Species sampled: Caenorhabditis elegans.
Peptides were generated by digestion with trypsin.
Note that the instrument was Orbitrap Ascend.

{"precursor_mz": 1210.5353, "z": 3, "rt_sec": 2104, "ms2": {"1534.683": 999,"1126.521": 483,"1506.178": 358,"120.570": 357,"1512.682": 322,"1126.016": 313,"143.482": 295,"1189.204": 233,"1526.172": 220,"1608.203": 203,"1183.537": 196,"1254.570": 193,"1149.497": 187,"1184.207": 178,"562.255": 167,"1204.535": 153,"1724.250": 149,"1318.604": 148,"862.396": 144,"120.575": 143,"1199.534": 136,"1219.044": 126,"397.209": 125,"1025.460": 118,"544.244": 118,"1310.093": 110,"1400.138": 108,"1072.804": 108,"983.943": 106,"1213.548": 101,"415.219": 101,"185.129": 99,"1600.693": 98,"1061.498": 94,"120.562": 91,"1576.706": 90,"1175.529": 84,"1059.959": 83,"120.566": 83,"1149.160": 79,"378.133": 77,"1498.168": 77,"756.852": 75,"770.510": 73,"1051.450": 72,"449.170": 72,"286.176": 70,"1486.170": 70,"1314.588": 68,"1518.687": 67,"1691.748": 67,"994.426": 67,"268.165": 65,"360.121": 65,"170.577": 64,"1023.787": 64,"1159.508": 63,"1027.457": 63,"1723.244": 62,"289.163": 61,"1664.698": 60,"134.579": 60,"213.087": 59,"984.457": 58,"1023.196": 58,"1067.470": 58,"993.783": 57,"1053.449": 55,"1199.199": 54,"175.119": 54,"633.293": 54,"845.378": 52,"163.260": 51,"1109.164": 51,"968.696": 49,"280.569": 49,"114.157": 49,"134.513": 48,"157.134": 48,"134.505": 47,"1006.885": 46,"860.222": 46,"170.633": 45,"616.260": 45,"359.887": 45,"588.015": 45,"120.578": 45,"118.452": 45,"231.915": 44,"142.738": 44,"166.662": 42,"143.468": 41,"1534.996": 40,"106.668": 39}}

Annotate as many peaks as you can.
175.12	y1+ +R
289.16	y2+ +N
633.29	y5+ +NTE
862.40	y8+ +GTA
1025.46	y9+ +Y
1126.52	y10+ +T
1213.55	y11+ +S
1314.59	y12+ +T
1512.68	y14+ +PT
756.85	y14++
1061.50	y19++
1126.02	y20++ +E
1183.54	y21++ +D
1219.04	y22++ +A
1254.57	y23++ +A
1318.60	y24++ +Q
1400.14	y25++ +Y
1486.17	y26++ +D[Carbamidomethyl]
1534.68	y27++ +P
1608.20	y28++ +M[Oxidation]
1723.24	y30++ +TE
1149.16	y30+++
185.13	b2+ +AL
286.18	b3+ +T
415.22	b4+ +E
562.26	b5+ +M[Oxidation]
994.43	b8+ +PD[Carbamidomethyl]Y
1664.70	b14+
616.26	y5-NH3+
845.38	y8-NH3+
1310.09	y24-NH3++
1526.17	y27-NH3++
268.17	b3-H2O+
397.21	b4-H2O+
544.24	b5-H2O+
1149.50	b20-H2O++
157.13	a2+
1189.20	precursor-CH4SO+++
1204.54	precursor-H2O+++
360.12	internal TEM[Oxidation]-H2O
378.13	internal TEM[Oxidation]

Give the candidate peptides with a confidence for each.
ALTEM[Oxidation]PD[Carbamidomethyl]YQAADERPNNQPTTSTYGTANTENR
Certainty: highly likely